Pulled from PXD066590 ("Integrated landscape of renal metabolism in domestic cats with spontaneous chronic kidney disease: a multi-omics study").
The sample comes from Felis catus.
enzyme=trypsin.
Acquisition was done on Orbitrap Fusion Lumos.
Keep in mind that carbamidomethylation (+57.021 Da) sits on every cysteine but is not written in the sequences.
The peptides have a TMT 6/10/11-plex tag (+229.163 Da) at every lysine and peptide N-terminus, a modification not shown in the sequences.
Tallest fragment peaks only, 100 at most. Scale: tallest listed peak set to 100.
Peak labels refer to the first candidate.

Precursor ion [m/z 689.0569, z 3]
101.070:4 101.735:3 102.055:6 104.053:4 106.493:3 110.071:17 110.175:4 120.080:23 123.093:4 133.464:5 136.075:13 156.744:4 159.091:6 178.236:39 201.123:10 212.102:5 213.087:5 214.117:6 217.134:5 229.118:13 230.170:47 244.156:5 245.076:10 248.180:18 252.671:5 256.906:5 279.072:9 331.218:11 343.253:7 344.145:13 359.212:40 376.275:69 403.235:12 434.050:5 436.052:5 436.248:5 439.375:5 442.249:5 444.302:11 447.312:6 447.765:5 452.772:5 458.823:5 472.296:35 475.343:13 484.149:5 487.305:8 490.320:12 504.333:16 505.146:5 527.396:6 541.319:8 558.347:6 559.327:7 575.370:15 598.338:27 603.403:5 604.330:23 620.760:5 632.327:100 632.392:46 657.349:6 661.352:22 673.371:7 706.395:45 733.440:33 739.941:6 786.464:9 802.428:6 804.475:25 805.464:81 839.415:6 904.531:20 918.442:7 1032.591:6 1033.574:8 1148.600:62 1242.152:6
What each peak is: y1 (376.275), y2 (504.333), y2^2+ (252.671), y3 (575.370), y4 (632.392), y5 (733.440), y6 (804.475), y8 (1032.591), b1 (343.253), b2 (472.296), b3 (559.327), b4 (706.395), b5 (805.464), b6 (904.531), b7 (1033.574), b8 (1148.600), y2-NH3 (487.305), y2-NH3^2+ (244.156), y3-NH3 (558.347), y6-H2O (786.464), b3-H2O (541.319), a2 (444.302), internal-VE-CO (201.123), internal-VE (229.118), internal-ED (245.076), internal-VED (344.145), imm(Q) (101.070), imm(E) (102.055), imm(F) (120.080), intact tag (230.170)
Peptide: IESFVVEDIATGAQK, probability 99%
Precursor error: -1.0 ppm
Matched intensity: 55%
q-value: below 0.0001
Protein: RNA helicase (DNAI3, A0ABI7X8E1)
Taxon: Felis catus